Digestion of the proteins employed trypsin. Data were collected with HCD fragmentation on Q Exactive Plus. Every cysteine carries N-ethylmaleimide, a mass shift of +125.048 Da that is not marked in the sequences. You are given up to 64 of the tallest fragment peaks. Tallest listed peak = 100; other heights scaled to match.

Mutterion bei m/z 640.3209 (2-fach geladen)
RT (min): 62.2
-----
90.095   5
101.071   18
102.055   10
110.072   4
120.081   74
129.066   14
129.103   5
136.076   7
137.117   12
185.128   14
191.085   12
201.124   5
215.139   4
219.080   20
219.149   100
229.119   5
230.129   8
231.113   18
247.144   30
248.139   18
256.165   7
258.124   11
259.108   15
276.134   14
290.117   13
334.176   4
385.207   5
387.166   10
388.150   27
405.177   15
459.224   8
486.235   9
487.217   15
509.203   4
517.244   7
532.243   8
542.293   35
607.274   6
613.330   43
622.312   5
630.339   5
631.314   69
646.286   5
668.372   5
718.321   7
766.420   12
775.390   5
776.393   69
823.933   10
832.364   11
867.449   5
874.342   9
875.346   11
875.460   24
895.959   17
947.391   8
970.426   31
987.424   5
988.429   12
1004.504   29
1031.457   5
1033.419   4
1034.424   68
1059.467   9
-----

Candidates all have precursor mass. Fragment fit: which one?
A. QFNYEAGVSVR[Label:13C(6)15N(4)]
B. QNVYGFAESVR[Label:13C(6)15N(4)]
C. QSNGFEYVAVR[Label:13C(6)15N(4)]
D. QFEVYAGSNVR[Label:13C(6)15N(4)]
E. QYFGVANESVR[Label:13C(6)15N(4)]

D, namely QFEVYAGSNVR[Label:13C(6)15N(4)].

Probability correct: 0.99
Peak annotations: 101.071 = a_1; 102.055 = imm(E); 120.081 = imm(F); 129.066 = internal AG; 136.076 = imm(Y); 185.128 = y_1; 201.124 = internal EV-CO; 229.119 = internal EV; 248.139 = a_2; 258.124 = b_2-H2O; 259.108 = b_2-NH3; 276.134 = b_2; 334.176 = internal VYA; 387.166 = b_3-H2O; 388.150 = b_3-NH3; 405.177 = b_3; 486.235 = b_4-H2O; 487.217 = b_4-NH3; 542.293 = y_5; 613.330 = y_6; 631.314 = p-H2O(2+); 776.393 = y_7; 875.460 = y_8; 1004.504 = y_9